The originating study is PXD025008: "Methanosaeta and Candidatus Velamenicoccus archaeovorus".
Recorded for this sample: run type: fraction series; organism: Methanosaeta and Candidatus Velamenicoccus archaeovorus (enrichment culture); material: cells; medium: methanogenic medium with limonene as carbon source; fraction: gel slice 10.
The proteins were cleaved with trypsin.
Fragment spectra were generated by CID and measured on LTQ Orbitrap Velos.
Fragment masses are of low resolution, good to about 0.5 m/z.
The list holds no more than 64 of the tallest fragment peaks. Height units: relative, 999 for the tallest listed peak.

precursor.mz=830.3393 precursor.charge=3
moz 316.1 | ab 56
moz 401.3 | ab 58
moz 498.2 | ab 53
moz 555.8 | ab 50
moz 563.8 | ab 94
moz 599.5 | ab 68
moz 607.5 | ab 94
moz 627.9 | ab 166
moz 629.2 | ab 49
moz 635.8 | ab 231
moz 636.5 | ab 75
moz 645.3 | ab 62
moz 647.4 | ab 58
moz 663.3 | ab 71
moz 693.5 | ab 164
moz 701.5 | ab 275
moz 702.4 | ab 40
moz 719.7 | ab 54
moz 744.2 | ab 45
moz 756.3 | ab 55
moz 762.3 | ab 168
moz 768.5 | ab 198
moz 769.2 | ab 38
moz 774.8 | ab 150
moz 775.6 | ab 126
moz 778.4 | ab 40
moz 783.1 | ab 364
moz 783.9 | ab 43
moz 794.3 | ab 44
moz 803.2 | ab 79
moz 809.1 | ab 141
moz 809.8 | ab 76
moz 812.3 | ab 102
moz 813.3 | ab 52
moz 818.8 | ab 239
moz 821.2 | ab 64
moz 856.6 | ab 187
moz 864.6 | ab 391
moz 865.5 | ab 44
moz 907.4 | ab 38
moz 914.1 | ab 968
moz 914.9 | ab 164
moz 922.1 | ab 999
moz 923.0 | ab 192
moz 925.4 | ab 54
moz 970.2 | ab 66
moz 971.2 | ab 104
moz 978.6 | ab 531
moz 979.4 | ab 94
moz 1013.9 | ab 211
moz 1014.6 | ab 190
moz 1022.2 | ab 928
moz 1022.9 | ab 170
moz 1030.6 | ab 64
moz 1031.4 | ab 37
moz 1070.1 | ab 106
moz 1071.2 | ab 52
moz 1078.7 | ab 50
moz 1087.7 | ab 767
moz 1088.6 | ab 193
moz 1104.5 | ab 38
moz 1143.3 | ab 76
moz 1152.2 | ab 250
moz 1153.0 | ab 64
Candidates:
1. GEEMSIDYYMGSPM[Oxidation]ASEGHPER, probability 65%
2. GEEMSIDYYM[Oxidation]GSPMASEGHPER, probability 35%
Neutral mass: 2487.996 Da
Fragment assignments, assuming the first:
m/z 922.1: y16 2+
m/z 1022.2: y18 2+
m/z 1087.7: y19 2+
m/z 978.6: y17 2+
m/z 864.6: y15 2+
m/z 783.1: y14 2+
m/z 701.5: y13 2+
m/z 1152.2: y20 2+
m/z 635.8: y12 2+
m/z 768.5: y20 3+
m/z 762.3: b7
m/z 563.8: y10 2+
m/z 607.5: y11 2+
m/z 401.3: y3
m/z 647.4: b6
m/z 316.1: b3
m/z 925.4: b8
m/z 629.2: b6-H2O
m/z 744.2: b7-H2O
m/z 907.4: b8-H2O